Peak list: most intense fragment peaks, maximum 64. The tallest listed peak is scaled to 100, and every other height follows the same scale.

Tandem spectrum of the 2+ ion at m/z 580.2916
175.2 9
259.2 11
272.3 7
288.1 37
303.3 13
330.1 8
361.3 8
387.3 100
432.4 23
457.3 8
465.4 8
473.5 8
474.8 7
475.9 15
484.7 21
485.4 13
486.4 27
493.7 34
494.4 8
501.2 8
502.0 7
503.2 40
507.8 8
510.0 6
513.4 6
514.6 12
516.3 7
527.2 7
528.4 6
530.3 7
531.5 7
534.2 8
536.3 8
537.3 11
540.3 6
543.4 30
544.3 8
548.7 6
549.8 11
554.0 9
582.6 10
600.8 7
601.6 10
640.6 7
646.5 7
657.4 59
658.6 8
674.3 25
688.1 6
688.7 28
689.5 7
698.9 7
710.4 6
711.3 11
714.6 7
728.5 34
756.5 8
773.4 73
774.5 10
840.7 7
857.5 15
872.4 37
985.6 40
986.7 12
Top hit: (ac)-MEEANGVVIR
Chance of being right: 99%
Other candidates: nothing close
Modifications: acetylation on the N-terminus | Calculated mass: 1158.5703 Da | Precursor error: -1.4 ppm | Explained intensity: 59% | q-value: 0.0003 | Protein: Hydroquinone glucosyltransferase, putative, expressed (HGT_1, A0A9R1JR98) | Protein positions: 1-10 | Measured neutral mass: 1158.569 Da | Order not fixed by the main ion series: none
Identified fragments:
175.2 9 y1
259.2 11 unknown
272.3 7 y5^2
288.1 37 y2
303.3 13 b2
330.1 8 unknown
361.3 8 unknown
387.3 100 y3
432.4 23 unknown
457.3 8 unknown
465.4 8 unknown
473.5 8 unknown
474.8 7 unknown
475.9 15 unknown
484.7 21 unknown
485.4 13 unknown
486.4 27 y4
493.7 34 y9^2
494.4 8 unknown
501.2 8 unknown
502.0 7 unknown
503.2 40 b4
507.8 8 unknown
510.0 6 unknown
513.4 6 unknown
514.6 12 unknown
516.3 7 unknown
527.2 7 unknown
528.4 6 unknown
530.3 7 unknown
531.5 7 unknown
534.2 8 unknown
536.3 8 unknown
537.3 11 unknown
540.3 6 unknown
543.4 30 y5
544.3 8 y5 M+1
548.7 6 unknown
549.8 11 unknown
554.0 9 unknown
582.6 10 unknown
600.8 7 unknown
601.6 10 unknown
640.6 7 unknown
646.5 7 unknown
657.4 59 y6
658.6 8 y6 M+1
674.3 25 b6
688.1 6 unknown
688.7 28 unknown
689.5 7 unknown
698.9 7 unknown
710.4 6 unknown
711.3 11 unknown
714.6 7 unknown
728.5 34 y7
756.5 8 unknown
773.4 73 b7
774.5 10 b7 M+1
840.7 7 unknown
857.5 15 y8
872.4 37 b8
985.6 40 b9
986.7 12 unknown

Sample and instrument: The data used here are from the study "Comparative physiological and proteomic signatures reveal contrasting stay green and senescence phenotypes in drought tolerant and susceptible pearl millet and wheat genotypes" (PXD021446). Organisms in this study: Triticum aestivum and [Pennisetum] glaucum subsp. monodii. The digesting enzyme was trypsin. The instrument was LTQ Orbitrap Elite, and the fragmentation method was CID. Fragments were measured at unit resolution, so match them within 0.5 m/z.